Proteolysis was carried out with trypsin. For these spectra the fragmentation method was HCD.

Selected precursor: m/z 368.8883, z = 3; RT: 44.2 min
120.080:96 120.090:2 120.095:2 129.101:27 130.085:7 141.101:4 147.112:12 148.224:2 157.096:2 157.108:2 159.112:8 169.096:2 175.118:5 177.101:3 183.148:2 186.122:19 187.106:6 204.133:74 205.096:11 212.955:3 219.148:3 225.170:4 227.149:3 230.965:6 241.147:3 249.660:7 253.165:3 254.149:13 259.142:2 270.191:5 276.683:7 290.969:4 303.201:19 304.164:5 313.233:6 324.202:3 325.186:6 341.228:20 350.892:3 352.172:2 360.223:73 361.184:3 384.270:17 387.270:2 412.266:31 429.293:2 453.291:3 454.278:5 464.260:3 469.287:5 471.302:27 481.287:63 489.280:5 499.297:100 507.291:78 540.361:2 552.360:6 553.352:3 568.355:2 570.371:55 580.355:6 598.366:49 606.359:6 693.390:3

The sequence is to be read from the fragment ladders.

The precursor, m/z 368.8883 with charge state 3+, has neutral mass 1103.643 Da.

y series, C-terminal residue first, counted from water plus a proton (19.018):
y1 147.112: +128.094 = K
y2 204.133: +57.021 = G
y3 303.201: +99.068 = V
y4 360.223: +57.022 = G
y5 507.291: +147.068 = F
y6 606.359: +99.068 = V
y7 693.390: +87.031 = S
MH+ - last y ion: 411.26 = an unassigned stretch

The b series goes from the N-terminus, and its starting value is a proton (1.007):
b2 270.191: +269.184 = maybe L/I + R; order not shown
b3 341.228: +71.037 = A
b4 412.266: +71.038 = A
b5 499.297: +87.031 = S
b6 598.366: +99.069 = V

What the steps support is [gap 269.184]AASVFGVGK; they leave the rest open.

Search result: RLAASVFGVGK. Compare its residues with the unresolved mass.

The gap of 269.184 is RL, calculated 269.185.
Peptide mass: 1103.645 Da (calculated).

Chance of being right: 99%
Ion assignments: b5 at 499.297 | immonium F at 120.080 | y5 at 507.291 | y2 at 204.133 | y4 at 360.223 | b5-18 at 481.287 | a6 at 570.371 | b6 at 598.366 | b4 at 412.266 | y1-18 at 129.101 | a5 at 471.302 | b3 at 341.228 | y3 at 303.201 | y2-18 at 186.122 | a4 at 384.270 | y5^2 at 254.149 | y1 at 147.112 | internal FG at 205.096 | y1-17 at 130.085 | b6-18 at 580.355 | a3 at 313.233 | y6 at 606.359 | y2-17 at 187.106 | b2 at 270.191 | internal VFG at 304.164 | internal FG-28 at 177.101 | b5-18^2 at 241.147 | internal FGVG at 361.184 | y7 at 693.390 | b2-17 at 253.165 | b3-17 at 324.202 | internal GV at 157.096